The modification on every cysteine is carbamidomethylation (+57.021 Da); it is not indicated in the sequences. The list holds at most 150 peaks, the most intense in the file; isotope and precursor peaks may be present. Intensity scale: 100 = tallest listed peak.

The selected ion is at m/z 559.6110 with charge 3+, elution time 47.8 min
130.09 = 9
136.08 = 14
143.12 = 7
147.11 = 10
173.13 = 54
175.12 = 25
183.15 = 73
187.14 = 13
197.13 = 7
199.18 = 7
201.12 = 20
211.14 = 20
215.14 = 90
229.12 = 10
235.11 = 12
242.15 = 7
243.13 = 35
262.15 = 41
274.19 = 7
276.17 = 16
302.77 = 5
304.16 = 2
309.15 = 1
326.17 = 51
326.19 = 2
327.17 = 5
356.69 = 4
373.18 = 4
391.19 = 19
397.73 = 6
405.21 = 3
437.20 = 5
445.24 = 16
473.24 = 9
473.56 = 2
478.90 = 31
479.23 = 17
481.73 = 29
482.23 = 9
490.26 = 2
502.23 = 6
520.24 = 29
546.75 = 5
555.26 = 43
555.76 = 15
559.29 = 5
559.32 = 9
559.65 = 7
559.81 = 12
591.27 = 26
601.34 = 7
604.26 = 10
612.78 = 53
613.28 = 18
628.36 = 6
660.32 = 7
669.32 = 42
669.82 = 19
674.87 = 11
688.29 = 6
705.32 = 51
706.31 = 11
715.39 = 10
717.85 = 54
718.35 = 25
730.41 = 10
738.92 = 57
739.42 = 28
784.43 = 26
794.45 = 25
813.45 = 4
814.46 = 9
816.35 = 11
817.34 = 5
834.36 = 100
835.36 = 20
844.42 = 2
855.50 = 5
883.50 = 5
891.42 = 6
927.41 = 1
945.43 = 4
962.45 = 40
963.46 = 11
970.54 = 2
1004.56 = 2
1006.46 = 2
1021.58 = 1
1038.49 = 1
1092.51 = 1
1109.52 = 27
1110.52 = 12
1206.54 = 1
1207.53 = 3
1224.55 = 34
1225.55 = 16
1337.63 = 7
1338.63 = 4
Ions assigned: y1 = 175.12, int PL-CO = 183.15, int LD-CO = 201.12, int PL = 211.14, a2 = 215.14, int LD = 229.12, b2 = 243.13, y2 = 262.15, int FK = 276.17, int PLD = 326.17, int PLD M+1 = 327.17, y3-H2O = 373.18, y3 = 391.19, int FKE = 405.21, y12^3 = 478.90, y12^3 M+1 = 479.23, y8^2 = 481.73, y8^2 M+1 = 482.23, y4-H2O = 502.23, y4 = 520.24, y9-NH3^2 = 546.75, y9^2 = 555.26, y9^2 M+1 = 555.76, y5 = 591.27, int PLDFK = 601.34, y10-NH3^2 = 604.26, y10^2 = 612.78, y10^2 M+1 = 613.28, y11-H2O^2 = 660.32, y11^2 = 669.32, y11^2 M+1 = 669.82, y6-NH3 = 688.29, y6 = 705.32, y6 M+1 = 706.31, y12^2 = 717.85, y12^2 M+1 = 718.35, y7-H2O = 816.35, y7-NH3 = 817.34, y7 = 834.36, y7 M+1 = 835.36, y8-NH3 = 945.43, y8 = 962.45, y8 M+1 = 963.46, y9 = 1109.52, y9 M+1 = 1110.52, y10-H2O = 1206.54, y10-NH3 = 1207.53, y10 = 1224.55, y10 M+1 = 1225.55, y11 = 1337.63, y11 M+1 = 1338.63
Proposed peptides:
* LQ[Deamidated]PLDFKENAEQ[Deamidated]SR, probability 90%
* LQPLDFKENAEQ[Deamidated]SR with an M+1 precursor, probability 5%
Either deamidation, or the instrument picked a heavier isotope.
Elemental formula: C72H113N19O27
Mass error: +3.5 ppm
Share of listed intensity explained: 73%
Cleavages seen: 12 of 13
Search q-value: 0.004
Protein match: Antithrombin-III (SERPINC1, P01008)
Protein positions: 202-215
Species: Homo sapiens

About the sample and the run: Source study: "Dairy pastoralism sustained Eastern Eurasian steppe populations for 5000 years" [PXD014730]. Taxon: Homo sapiens. The enzyme used for digestion was trypsin. Mass spectrometer: Q Exactive.